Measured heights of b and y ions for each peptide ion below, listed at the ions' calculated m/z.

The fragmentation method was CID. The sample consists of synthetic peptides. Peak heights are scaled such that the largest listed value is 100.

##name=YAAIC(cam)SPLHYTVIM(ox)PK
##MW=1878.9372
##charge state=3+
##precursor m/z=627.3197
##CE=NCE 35
m/z;rel_int;Ion
235.108;7.79;b2
244.166;0.25;y2
252.646;0.02;y4^2+
302.180;0.04;y5^2+
306.145;6.92;b3
391.201;4.26;y3
419.229;2.82;b4
434.236;0.10;y7^2+
502.765;1.49;y8^2+
504.285;1.46;y4
507.247;0.71;b9^2+
559.307;0.61;y9^2+
579.260;1.58;b5
588.779;0.42;b10^2+
603.353;1.61;y5
607.834;3.65;y10^2+
639.303;0.29;b11^2+
651.350;10.52;y11^2+
666.292;0.49;b6
688.837;0.45;b12^2+
704.401;1.22;y6
731.365;54.15;y12^2+
745.379;0.96;b13^2+
763.344;0.06;b7
787.907;28.93;y13^2+
818.897;0.15;b14^2+
823.426;100.00;y14^2+
858.944;11.83;y15^2+
867.423;1.54;b15^2+
867.464;1.54;y7
876.428;0.33;b8
1004.523;5.38;y8
1013.487;0.09;b9
1117.607;0.03;y9
1214.660;0.24;y10
1277.598;0.04;b11
1301.692;0.08;y11
1376.667;0.02;b12

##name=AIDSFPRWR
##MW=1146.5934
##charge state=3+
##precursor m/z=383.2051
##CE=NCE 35
m/z;rel_int;Ion
175.119;0.10;y1
181.103;0.01;y2^2+
185.128;8.03;b2
259.153;0.04;y3^2+
300.155;0.79;b3
307.680;0.25;y4^2+
361.198;0.32;y2
387.187;0.07;b4
424.730;2.71;y6^2+
482.243;100.00;y7^2+
487.248;0.12;b8^2+
517.299;0.09;y3
534.256;0.13;b5
538.785;2.43;y8^2+
614.352;0.27;y4
631.309;0.01;b6
963.480;0.01;y7

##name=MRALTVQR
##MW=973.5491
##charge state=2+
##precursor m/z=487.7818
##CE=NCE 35
m/z;rel_int;Ion
175.119;26.64;y1
252.150;3.70;y4^2+
287.163;1.81;b5^2+
288.149;22.22;b2
303.178;8.15;y2
336.697;2.26;b6^2+
344.211;1.13;y6^2+
359.186;5.55;b3
402.246;11.03;y3
422.262;7.89;y7^2+
472.270;17.35;b4
503.294;25.22;y4
573.318;14.75;b5
616.378;25.10;y5
672.386;44.09;b6
687.415;100.00;y6
800.445;65.82;b7
843.516;0.72;y7

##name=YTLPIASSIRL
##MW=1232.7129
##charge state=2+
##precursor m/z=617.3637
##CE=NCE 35
m/z;rel_int;Ion
265.118;6.59;b2
288.179;2.49;y5^2+
288.203;2.49;y2
378.202;2.19;b3
380.240;0.18;y7^2+
401.287;1.92;y3
428.766;28.83;y8^2+
475.255;1.24;b4
485.308;41.75;y9^2+
488.319;6.06;y4
535.832;0.41;y10^2+
551.816;14.10;b10^2+
575.351;12.46;y5
588.339;3.61;b5
646.388;10.92;y6
659.376;4.64;b6
746.408;1.75;b7
759.472;3.67;y7
833.440;0.43;b8
856.525;100.00;y8
946.524;0.89;b9
969.609;13.17;y9
1070.657;0.45;y10

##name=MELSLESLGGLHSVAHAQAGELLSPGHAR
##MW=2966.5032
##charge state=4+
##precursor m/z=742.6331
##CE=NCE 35
m/z;rel_int;Ion
246.156;0.91;y2
246.473;0.91;y7^3+
261.090;7.91;b2
269.148;0.88;y5^2+
284.168;0.94;y8^3+
312.664;0.79;y6^2+
327.182;0.41;y9^3+
346.189;1.25;y10^3+
369.206;0.83;y7^2+
374.174;4.66;b3
383.215;0.22;y3
412.555;0.53;y12^3+
425.748;2.66;y8^2+
440.236;1.66;y4
461.206;1.76;b4
481.920;1.17;y14^3+
490.270;0.51;y9^2+
518.780;1.13;y10^2+
537.289;14.56;y5
538.622;2.25;y16^3+
554.299;1.69;y11^2+
554.615;1.69;b16^3+
567.632;0.97;y17^3+
574.291;2.40;b5
578.294;0.71;b17^3+
613.319;1.47;y18^3+
618.328;0.28;y12^2+
620.981;1.84;b18^3+
624.321;13.35;y6
634.321;1.05;b12^2+
644.660;4.03;b19^3+
651.013;2.36;y19^3+
663.667;1.81;b20^3+
670.021;9.06;y20^3+
677.837;6.61;b13^2+
689.028;15.60;y21^3+
703.333;2.41;b6
706.681;5.11;b21^3+
722.376;3.70;y14^2+
726.722;7.05;y22^3+
727.371;3.79;b14^2+
737.405;3.74;y7
755.733;12.16;y23^3+
757.895;1.04;y15^2+
762.890;0.65;b15^2+
782.070;3.56;b23^3+
790.365;0.94;b7
798.747;31.10;y24^3+
807.429;1.79;y16^2+
811.081;5.91;b24^3+
831.419;2.25;b16^2+
836.442;19.74;y25^3+
843.432;0.96;b25^3+
850.489;4.17;y8
850.945;1.85;y17^2+
862.439;0.47;b26^3+
865.453;48.41;y26^3+
866.938;2.92;b17^2+
903.147;100.00;y27^3+
903.449;100.00;b8
908.125;2.80;b27^3+
919.474;4.32;y18^2+
930.967;2.50;b18^2+
931.804;9.99;b28^3+
946.161;22.22;y28^3+
960.471;1.43;b9
966.486;1.52;b19^2+
976.016;1.35;y19^2+
979.532;2.47;y9
1004.527;2.31;y20^2+
1017.492;0.75;b10
1033.038;0.94;y21^2+
1036.553;1.31;y10
1059.518;9.59;b21^2+
1089.580;0.39;y22^2+
1107.591;1.15;y11
1116.060;14.01;b22^2+
1130.576;0.17;b11
1133.096;1.53;y23^2+
1172.602;3.16;b23^2+
1197.617;0.62;y24^2+
1216.118;1.67;b24^2+
1235.649;0.64;y12
1306.686;0.28;y13

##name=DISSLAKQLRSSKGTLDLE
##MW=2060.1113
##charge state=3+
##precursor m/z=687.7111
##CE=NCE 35
m/z;rel_int;Ion
229.118;4.20;b2
261.145;3.99;y2
316.150;0.92;b3
358.203;0.58;b7^2+
376.171;0.27;y3
388.213;0.10;y7^2+
403.182;1.05;b4
422.232;0.37;b8^2+
475.245;0.32;y9^2+
489.255;0.77;y4
516.266;1.99;b5
553.296;4.71;y10^2+
556.825;10.46;b10^2+
587.304;4.11;b6
590.303;0.64;y5
600.341;5.94;b11^2+
609.838;3.81;y11^2+
643.857;9.99;b12^2+
647.325;1.15;y6
673.867;7.39;y12^2+
707.904;7.61;b13^2+
715.398;1.21;b7
736.415;1.92;b14^2+
737.915;10.73;y13^2+
773.433;27.25;y14^2+
775.420;1.10;y7
786.939;21.24;b15^2+
829.975;12.46;y15^2+
843.457;33.64;b8
843.481;33.64;b16^2+
862.452;1.15;y8
873.491;22.63;y16^2+
900.994;21.78;b17^2+
917.007;100.00;y17^2+
949.484;5.31;y9
956.541;5.55;b9
957.536;27.37;b18^2+
973.549;0.87;y18^2+
1105.585;0.36;y10
1112.642;0.51;b10
1199.674;0.52;b11
1218.669;0.32;y11
1286.706;0.50;b12
1346.727;0.60;y12

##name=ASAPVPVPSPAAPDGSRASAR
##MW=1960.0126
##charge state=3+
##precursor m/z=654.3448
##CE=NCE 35
m/z;rel_int;Ion
202.616;0.05;y4^2+
230.114;0.34;b3
246.156;0.08;y2
324.183;0.44;y6^2+
327.166;0.92;b4
333.188;0.22;y3
352.694;1.48;y7^2+
404.225;0.35;y4
410.207;0.53;y8^2+
426.235;8.29;b5
458.733;1.96;y9^2+
494.252;0.56;y10^2+
523.287;0.95;b6
560.326;1.53;y5
578.297;86.67;y12^2+
621.813;0.88;y13^2+
622.356;8.26;b7
647.358;0.47;y6
670.339;12.94;y14^2+
704.380;1.94;y7
719.409;0.75;b8
719.873;0.75;y15^2+
768.400;100.00;y16^2+
806.441;0.35;b9
814.923;0.54;b18^2+
817.934;4.34;y17^2+
819.407;4.76;y8
858.439;0.72;b19^2+
866.460;16.55;y18^2+
901.979;0.50;y19^2+
903.493;0.26;b10
916.460;0.53;y9
945.495;0.13;y20^2+
974.531;0.17;b11
987.497;0.15;y10
1045.568;0.38;b12
1058.534;0.04;y11
1142.620;0.20;b13
1155.587;0.04;y12
1257.647;0.24;b14

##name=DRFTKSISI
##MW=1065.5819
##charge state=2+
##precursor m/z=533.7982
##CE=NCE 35
m/z;rel_int;Ion
219.134;20.43;y2
272.135;4.22;b2
274.176;0.49;y5^2+
324.677;1.48;b5^2+
324.700;1.48;y6^2+
332.218;2.33;y3
368.193;5.29;b6^2+
398.234;3.58;y7^2+
419.204;10.13;b3
419.250;10.13;y4
424.735;20.10;b7^2+
468.251;16.04;b8^2+
476.285;100.00;y8^2+
520.251;13.67;b4
547.345;1.55;y5
648.346;32.23;b5
648.393;32.23;y6
735.378;8.93;b6
795.461;2.96;y7
848.462;29.10;b7
935.495;2.01;b8
951.562;0.13;y8

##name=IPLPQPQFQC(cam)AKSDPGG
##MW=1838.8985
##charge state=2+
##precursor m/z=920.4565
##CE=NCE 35
m/z;rel_int;Ion
324.228;1.46;b3
345.140;0.77;y4
421.281;0.27;b4
432.173;0.25;y5
460.201;0.10;y9^2+
533.735;0.18;y10^2+
549.340;5.59;b5
560.267;3.22;y6
631.305;1.19;y7
646.290;7.30;y12^2+
646.392;7.30;b6
704.874;0.27;b12^2+
710.320;0.65;y13^2+
748.390;2.73;b13^2+
758.846;31.23;y14^2+
774.451;2.45;b7
791.335;3.12;y8
805.903;100.00;b14^2+
815.388;9.34;y15^2+
854.430;1.99;b15^2+
863.914;9.25;y16^2+
882.941;3.33;b16^2+
1049.578;2.88;b9
1066.462;2.15;y10
1194.521;0.28;y11
1209.609;1.67;b10
1280.646;6.15;b11
1291.574;17.68;y12
1408.741;2.71;b12
1419.632;0.36;y13
1495.773;0.88;b13
1516.685;6.17;y14
1610.800;8.29;b14
1629.769;1.09;y15
1726.822;0.09;y16

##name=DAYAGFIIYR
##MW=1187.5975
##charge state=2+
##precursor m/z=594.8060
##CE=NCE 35
m/z;rel_int;Ion
175.119;1.77;y1
187.071;2.63;b2
338.182;39.11;y2
350.135;40.62;b3
356.213;0.14;y5^2+
420.242;0.59;y7^2+
421.172;38.21;b4
451.266;37.52;y3
478.193;13.68;b5
501.774;63.62;y8^2+
537.293;1.30;y9^2+
564.350;38.92;y4
625.262;21.51;b6
711.419;24.84;y5
738.346;23.33;b7
768.440;100.00;y6
839.477;68.99;y7
851.430;25.49;b8
1002.541;13.76;y8
1014.493;6.52;b9

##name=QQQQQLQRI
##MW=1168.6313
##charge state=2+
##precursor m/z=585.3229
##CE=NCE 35
m/z;rel_int;Ion
257.124;15.70;b2
265.176;0.42;y4^2+
288.203;95.95;y2
329.206;5.99;y5^2+
385.183;12.51;b3
393.235;3.81;y6^2+
416.262;89.70;y3
457.264;27.37;y7^2+
513.242;14.20;b4
519.776;43.16;b8^2+
521.294;12.10;y8^2+
529.346;100.00;y4
641.300;5.61;b5
657.404;45.19;y5
754.384;7.29;b6
785.463;39.06;y6
882.443;6.82;b7
913.521;28.15;y7
1038.544;0.83;b8
1041.580;1.37;y8

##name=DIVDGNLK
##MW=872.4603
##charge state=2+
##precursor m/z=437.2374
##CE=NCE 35
m/z;rel_int;Ion
147.113;0.32;y1
216.134;0.01;y4^2+
229.118;37.84;b2
260.197;0.47;y2
323.182;2.12;y6^2+
328.187;9.14;b3
374.240;0.21;y3
379.724;0.65;y7^2+
431.261;3.85;y4
443.214;0.35;b4
500.235;0.12;b5
546.288;23.86;y5
614.278;0.28;b6
645.357;100.00;y6
727.362;0.54;b7

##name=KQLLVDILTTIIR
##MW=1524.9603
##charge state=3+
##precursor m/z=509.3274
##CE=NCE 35
m/z;rel_int;Ion
175.119;6.45;y1
201.147;1.29;y3^2+
242.168;1.58;b4^2+
251.671;2.10;y4^2+
257.161;0.33;b2
288.203;24.66;y2
291.702;1.70;b5^2+
302.195;17.55;y5^2+
358.737;13.89;y6^2+
370.245;1.91;b3
401.287;37.50;y3
405.758;50.44;b7^2+
415.279;3.10;y7^2+
462.300;74.80;b8^2+
472.792;4.06;y8^2+
483.329;7.17;b4
502.335;45.56;y4
522.327;0.24;y9^2+
563.348;20.31;b10^2+
578.869;0.49;y10^2+
582.397;7.92;b5
603.382;100.00;y5
619.890;11.46;b11^2+
635.411;0.92;y11^2+
676.432;23.46;b12^2+
697.424;27.37;b6
699.440;8.60;y12^2+
716.466;18.49;y6
810.508;39.53;b7
829.551;0.19;y7
923.592;11.61;b8
944.578;1.13;y8
1024.640;1.00;b9
1125.688;0.52;b10